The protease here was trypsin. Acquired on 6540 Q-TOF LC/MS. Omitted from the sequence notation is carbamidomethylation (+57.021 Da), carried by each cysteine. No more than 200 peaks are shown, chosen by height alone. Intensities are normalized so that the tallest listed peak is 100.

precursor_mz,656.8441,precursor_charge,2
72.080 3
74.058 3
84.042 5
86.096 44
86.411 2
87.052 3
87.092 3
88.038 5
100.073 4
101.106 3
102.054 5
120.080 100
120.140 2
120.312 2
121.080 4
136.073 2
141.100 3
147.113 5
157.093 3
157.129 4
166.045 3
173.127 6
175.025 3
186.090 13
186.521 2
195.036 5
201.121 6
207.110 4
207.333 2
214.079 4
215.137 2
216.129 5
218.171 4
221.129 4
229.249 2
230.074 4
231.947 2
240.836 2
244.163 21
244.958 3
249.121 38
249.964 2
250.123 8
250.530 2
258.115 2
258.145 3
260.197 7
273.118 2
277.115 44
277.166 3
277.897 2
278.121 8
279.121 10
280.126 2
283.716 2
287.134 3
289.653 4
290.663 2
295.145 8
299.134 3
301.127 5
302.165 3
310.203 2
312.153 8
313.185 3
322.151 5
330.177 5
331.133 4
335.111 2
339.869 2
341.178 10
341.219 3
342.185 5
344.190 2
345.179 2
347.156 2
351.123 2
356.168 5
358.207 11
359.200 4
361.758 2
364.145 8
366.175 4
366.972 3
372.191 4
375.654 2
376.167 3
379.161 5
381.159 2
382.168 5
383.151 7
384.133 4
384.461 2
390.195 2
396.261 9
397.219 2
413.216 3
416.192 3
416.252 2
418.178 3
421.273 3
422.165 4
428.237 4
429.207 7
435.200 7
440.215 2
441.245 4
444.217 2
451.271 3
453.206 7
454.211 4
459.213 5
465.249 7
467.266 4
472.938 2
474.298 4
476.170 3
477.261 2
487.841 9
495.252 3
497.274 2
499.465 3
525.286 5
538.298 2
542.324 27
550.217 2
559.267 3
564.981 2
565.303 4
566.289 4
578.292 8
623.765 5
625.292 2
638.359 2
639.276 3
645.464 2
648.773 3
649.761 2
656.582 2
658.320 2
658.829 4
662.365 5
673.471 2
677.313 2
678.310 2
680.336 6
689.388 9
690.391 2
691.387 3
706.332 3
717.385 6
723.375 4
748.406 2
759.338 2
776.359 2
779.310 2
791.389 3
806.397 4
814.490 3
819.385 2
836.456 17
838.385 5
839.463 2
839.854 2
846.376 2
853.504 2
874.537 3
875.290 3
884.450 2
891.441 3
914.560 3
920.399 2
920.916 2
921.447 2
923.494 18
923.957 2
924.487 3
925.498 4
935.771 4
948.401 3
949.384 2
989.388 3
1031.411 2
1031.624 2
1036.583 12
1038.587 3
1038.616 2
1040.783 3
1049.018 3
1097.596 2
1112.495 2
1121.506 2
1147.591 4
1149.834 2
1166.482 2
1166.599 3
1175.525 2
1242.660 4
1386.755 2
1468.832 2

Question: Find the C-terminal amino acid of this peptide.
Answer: It is lysine (K).

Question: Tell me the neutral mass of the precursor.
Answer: 1311.674 Da, the result of (m/z minus 1.00728) times 2.

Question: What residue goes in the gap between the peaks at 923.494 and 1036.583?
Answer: Subtraction gives 113.089, which matches the residue mass of leucine or isoleucine (L/I) (113.084).

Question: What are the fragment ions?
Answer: 147.113 y1 +K, 244.163 y2 +P, 358.207 y3 +N, 542.324 y5 +AL, 689.388 y6 +F, 836.456 y7 +F, 923.494 y8 +S, 1036.583 y9 +L, 277.115 b2 +FE, 390.195 b3 +L, 1166.599 b10, 341.178 y3-NH3, 1147.591 y10-H2O, 372.191 b3-H2O, 459.213 b4-H2O, 249.121 a2, 173.127 int LS-CO, 201.121 int LS, 366.175 int FFA, 453.206 int SFFA, 495.252 int LSFF, 84.042 imm E-H2O, 86.096 imm L/I, 101.106 imm K, 102.054 imm E, 120.080 imm F, 250.123 a2 M+1, 278.121 b2 M+1, 342.185 y3-NH3 M+1, 454.211 int SFFA M+1, 690.391 y6 M+1

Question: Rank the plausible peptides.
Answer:
* FELSFFALNPK (99%)

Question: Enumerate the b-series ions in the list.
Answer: b2, b3 and b10.

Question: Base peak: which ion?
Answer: The signal at m/z 120.080 is annotated imm F: the immonium ion of phenylalanine.

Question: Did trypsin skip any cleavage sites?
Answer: None were missed.

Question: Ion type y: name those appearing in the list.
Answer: y1, y2, y3, y5, y6, y7, y8 and y9.